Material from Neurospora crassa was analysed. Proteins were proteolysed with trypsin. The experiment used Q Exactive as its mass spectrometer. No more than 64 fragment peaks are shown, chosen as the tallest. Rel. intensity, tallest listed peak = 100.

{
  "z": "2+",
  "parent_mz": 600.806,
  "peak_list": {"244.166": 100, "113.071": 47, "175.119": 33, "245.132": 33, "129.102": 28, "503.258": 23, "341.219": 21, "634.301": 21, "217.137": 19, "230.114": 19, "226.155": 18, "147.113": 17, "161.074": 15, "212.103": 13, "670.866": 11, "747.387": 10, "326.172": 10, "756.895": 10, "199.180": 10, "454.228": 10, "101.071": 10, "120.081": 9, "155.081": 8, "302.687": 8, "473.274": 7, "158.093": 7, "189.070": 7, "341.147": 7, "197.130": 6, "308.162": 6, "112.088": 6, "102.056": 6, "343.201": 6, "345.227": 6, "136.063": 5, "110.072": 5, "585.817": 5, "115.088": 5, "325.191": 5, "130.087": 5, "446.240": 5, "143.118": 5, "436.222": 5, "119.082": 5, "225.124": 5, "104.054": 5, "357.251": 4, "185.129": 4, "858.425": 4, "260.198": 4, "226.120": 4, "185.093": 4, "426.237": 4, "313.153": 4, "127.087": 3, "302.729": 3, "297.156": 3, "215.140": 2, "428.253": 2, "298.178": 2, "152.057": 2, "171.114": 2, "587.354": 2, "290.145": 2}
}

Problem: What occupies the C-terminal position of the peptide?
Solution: Arginine, R.

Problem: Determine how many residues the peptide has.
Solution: Number of residues: 11.

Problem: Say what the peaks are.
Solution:
m/z 175.12: y1
m/z 290.15: y2
m/z 446.24: y4
m/z 503.26: y5
m/z 634.30: y6
m/z 747.39: y7
m/z 225.12: b2
m/z 326.17: b3
m/z 454.23: b4
m/z 158.09: y1-NH3
m/z 858.43: y8-NH3
m/z 308.16: b3-H2O
m/z 436.22: b4-H2O
m/z 197.13: a2
m/z 298.18: a3
m/z 426.24: a4
m/z 343.20: internal-ITQ
m/z 101.07: immonium Q
m/z 104.05: immonium M
m/z 112.09: immonium R-NH3

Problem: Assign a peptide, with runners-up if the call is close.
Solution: (pyro)-QITQLMGGVDR - 99%

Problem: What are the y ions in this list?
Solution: y1, y2, y4, y5, y6 and y7.

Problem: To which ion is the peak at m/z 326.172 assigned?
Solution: The peak at m/z 326.172 comes from b3, that is, the first 3 residues (QIT), charge 1+.